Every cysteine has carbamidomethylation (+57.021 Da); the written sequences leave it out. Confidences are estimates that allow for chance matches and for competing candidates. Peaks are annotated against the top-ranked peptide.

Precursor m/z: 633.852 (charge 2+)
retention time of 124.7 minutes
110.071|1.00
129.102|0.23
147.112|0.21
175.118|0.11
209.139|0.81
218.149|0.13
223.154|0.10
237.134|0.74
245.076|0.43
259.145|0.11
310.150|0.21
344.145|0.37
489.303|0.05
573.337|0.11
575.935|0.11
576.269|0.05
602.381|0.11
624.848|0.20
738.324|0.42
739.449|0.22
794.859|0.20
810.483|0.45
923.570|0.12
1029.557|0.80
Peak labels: 147.112 = y1 | 218.149 = y2 | 489.303 = y5 | 602.381 = y6 | 739.449 = y7 | 810.483 = y8 | 923.570 = y9 | 245.076 = b2 | 344.145 = b3 | 129.102 = y1-H2O | 624.848 = prec-H2O++ | 110.071 = immonium H
Assignment: DEVIAHLGTIAK (90%)
Molecular formula: C56H95N15O18
Theoretical neutral mass: 1265.6980 Da
Matched intensity: 48%
Bonds covered: 8 of 11
Measured neutral mass: 1265.689 Da

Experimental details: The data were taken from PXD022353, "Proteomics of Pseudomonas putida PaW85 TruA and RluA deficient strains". The material is from Pseudomonas putida KT2440. Recorded for this sample: strain: PaW85 (KT2440 isogenic); material: whole cells; genotype: truA deletion; medium: M9 glucose + casamino acids; time: mid-log phase. The proteins underwent trypsin digestion. Instrument of acquisition: LTQ Orbitrap XL.